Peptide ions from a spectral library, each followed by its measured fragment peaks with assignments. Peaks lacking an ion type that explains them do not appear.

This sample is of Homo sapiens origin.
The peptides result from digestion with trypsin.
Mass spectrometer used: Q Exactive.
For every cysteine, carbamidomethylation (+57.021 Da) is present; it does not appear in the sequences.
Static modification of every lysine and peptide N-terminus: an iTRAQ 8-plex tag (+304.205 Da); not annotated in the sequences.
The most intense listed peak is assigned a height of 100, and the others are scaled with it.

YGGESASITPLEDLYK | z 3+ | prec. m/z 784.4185
	(136.076,30.7) [immonium Y]
	(340.187,18.5) [int(PLE)]
	(451.316,100.0) [y1]
	(455.214,43.2) [int(PLED)]
	(468.276,31.9) [b1]
	(582.318,10.7) [b3]
	(614.379,56.7) [y2]
	(711.357,34.5) [b4]
	(727.464,14.8) [y3]
	(780.377,13.9) [b5-H2O]
	(798.393,18.6) [b5]
	(842.489,18.1) [y4]
	(869.417,20.0) [b6]
	(938.446,50.4) [b7-H2O]
	(956.460,34.1) [b7]
	(971.528,16.4) [y5]
	(1051.529,13.5) [b8-H2O]
	(1069.545,10.4) [b8]
	(1152.579,15.7) [b9-H2O]
	(1170.591,12.8) [b9]
	(1181.671,15.7) [y7]
Chance of being right: 99%